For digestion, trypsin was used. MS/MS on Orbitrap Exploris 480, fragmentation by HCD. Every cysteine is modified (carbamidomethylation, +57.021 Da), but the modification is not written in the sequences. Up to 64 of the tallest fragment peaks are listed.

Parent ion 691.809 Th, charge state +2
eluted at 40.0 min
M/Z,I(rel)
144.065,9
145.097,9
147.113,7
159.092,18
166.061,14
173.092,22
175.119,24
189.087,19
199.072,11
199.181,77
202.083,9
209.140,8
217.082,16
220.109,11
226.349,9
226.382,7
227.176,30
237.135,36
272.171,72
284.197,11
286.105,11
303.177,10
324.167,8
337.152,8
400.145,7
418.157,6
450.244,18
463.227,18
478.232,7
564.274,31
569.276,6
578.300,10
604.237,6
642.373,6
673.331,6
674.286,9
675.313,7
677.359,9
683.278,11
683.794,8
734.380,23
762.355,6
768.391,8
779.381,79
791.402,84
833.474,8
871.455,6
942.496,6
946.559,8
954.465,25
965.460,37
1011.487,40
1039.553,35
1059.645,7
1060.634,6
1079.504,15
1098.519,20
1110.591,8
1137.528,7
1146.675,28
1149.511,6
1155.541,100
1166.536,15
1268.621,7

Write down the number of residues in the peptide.
Its length is 11 residues.

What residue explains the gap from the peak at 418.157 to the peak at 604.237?
gap=186.080; residue=tryptophan (W); residue mass=186.079

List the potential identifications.
DTSNWSNQFQR
How sure: very high, 99%

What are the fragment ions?
immonium W = 159.092 | y1 = 175.119 | a2 = 189.087 | b2-H2O = 199.072 | b2 = 217.082 | b3-H2O = 286.105 | y2 = 303.177 | b4-H2O = 400.145 | b4 = 418.157 | y3 = 450.244 | y4 = 578.300 | b5 = 604.237 | y6-NH3 = 762.355 | y6 = 779.381 | y7 = 965.460 | y8 = 1079.504 | y9-NH3 = 1149.511 | y9 = 1166.536
Probable co-eluting peptide: LLGSGYGGLTGGSSR/2 at m/z 691.35, with b2 = 227.176 | b3 = 284.197 | y5 = 463.227 | y6 = 564.274 | y7 = 677.359 | y8 = 734.380 | y9 = 791.402 | y10 = 954.465 | y11 = 1011.487 | y12 = 1098.519 | y13 = 1155.541 | y14 = 1268.621